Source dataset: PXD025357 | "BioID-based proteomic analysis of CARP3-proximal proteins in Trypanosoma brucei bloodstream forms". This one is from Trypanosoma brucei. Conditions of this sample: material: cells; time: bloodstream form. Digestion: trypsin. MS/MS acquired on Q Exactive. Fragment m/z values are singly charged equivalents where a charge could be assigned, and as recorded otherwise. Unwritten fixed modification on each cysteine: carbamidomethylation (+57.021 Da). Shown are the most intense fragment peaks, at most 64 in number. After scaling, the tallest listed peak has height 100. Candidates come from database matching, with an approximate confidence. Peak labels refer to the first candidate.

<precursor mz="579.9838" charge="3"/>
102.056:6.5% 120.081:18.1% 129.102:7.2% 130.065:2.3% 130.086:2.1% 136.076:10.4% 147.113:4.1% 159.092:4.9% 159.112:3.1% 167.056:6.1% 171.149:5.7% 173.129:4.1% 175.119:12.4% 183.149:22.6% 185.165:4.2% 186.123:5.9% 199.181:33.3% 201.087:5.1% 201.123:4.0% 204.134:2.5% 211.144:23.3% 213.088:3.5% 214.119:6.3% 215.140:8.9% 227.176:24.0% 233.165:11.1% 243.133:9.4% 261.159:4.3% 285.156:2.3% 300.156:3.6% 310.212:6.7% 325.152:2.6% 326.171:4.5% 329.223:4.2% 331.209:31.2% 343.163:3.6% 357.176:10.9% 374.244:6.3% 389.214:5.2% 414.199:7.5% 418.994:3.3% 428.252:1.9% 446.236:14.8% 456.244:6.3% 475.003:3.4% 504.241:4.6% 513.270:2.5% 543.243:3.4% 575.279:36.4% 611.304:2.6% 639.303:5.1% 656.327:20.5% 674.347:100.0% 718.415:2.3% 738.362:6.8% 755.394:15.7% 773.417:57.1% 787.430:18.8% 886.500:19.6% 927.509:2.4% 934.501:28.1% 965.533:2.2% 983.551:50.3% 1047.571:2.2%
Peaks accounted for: 175.119 is y1, 331.209 is y3, 446.236 is y4, 575.279 is y5, 674.347 is y6, 773.417 is y7, 886.500 is y8, 983.551 is y9, 243.133 is b2, 357.176 is b3, 456.244 is b4, 656.327 is b6, 755.394 is b7, 965.533 is b9, 639.303 is b6-NH3, 738.362 is b7-NH3, 1047.571 is b10-NH3, 215.140 is a2, 428.252 is a4, 183.149 is internal PL-CO, 186.123 is internal NV-CO, 201.087 is internal AE, 211.144 is internal PL, 214.119 is internal NV, 285.156 is internal NVA, 300.156 is internal VAE, 310.212 is internal VPL, 325.152 is internal ENV-H2O, 326.171 is internal EVP, 343.163 is internal ENV, 414.199 is internal ENVA, 102.056 is imm E
ID: IENVAEVPLVVEDGVR
P(correct): 0.99
Modified residues: none
Calculated mass: 1736.9309 Da
Precursor mass error: -0.7 ppm
Explained intensity: 68%
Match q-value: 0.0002
Source protein: Large ribosomal subunit protein uL4 (RPL4, P49669)
Residues: 143-158
Observed mass: 1736.930 Da
Stretches of unproven order: I1-E2, A5-E6, G14-V15